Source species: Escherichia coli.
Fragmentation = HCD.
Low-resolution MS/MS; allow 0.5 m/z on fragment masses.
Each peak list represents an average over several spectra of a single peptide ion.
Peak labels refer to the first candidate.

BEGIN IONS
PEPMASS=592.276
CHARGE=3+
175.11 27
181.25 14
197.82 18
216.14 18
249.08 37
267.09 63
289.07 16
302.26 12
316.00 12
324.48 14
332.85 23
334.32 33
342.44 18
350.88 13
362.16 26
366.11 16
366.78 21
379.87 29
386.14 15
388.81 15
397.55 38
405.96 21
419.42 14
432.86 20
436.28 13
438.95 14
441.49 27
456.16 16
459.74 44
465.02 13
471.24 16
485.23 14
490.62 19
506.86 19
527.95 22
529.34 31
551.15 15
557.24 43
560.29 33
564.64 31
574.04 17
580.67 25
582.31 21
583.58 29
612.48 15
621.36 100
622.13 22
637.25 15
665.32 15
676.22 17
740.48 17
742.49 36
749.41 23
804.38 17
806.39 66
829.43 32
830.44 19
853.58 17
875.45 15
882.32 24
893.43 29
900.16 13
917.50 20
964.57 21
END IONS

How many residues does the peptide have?
16 residues in total.

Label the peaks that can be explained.
175.11 y1
216.14 b2
432.86 b8-H2O^2
485.23 b9^2
582.31 b5
621.36 y5
665.32 b6-H2O
749.41 y6
806.39 y7
893.43 y8
964.57 y9

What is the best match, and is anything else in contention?
SQQHTTQASGQGM(+15.99)LER - very strong, 99%

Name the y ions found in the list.
y1, y5, y6, y7, y8 and y9.

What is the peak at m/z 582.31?
You are looking at b5 at m/z 582.31, which corresponds to the first 5 residues (SQQHT), charge 1+.

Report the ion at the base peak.
At m/z 621.36 the ion is y5, which denotes the last 5 residues (GMLER), charge 1+.

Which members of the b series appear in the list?
b2, b5 and b9.